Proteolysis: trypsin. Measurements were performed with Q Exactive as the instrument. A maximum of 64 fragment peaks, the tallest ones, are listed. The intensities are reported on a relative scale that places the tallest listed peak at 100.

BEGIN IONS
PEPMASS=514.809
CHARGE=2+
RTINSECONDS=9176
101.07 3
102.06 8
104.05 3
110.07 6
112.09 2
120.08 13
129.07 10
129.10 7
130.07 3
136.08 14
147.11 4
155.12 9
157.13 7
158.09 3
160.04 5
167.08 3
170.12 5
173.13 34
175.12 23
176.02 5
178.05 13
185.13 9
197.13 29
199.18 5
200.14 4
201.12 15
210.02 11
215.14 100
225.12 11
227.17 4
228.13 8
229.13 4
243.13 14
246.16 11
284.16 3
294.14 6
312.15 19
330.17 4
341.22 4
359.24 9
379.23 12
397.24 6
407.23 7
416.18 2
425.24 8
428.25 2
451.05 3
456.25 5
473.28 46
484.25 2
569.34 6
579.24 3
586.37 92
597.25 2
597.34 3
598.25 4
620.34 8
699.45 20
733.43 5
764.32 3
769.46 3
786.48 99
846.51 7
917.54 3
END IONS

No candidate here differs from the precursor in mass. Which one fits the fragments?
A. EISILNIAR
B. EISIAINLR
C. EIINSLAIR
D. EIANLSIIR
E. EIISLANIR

Candidate A, EISILNIAR. Counting the matched b and y ions gives 9 for A, 6 for B, 4 for C, 3 for D and 5 for E.

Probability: 0.99
Peaks accounted for:
175.12 y1 +R
246.16 y2 +A
359.24 y3 +I
473.28 y4 +N
586.37 y5 +L
699.45 y6 +I
786.48 y7 +S
243.13 b2 +EI
330.17 b3 +S
158.09 y1-NH3
229.13 y2-NH3
456.25 y4-NH3
569.34 y5-NH3
769.46 y7-NH3
225.12 b2-H2O
312.15 b3-H2O
425.24 b4-H2O
102.06 a1
215.14 a2
157.13 internal-IA-CO
173.13 internal-IS-CO
185.13 internal-IA
199.18 internal-IL-CO
200.14 internal-LN-CO
201.12 internal-IS
227.17 internal-IL
228.13 internal-LN
341.22 internal-ILN
428.25 internal-SILN
112.09 imm. R-NH3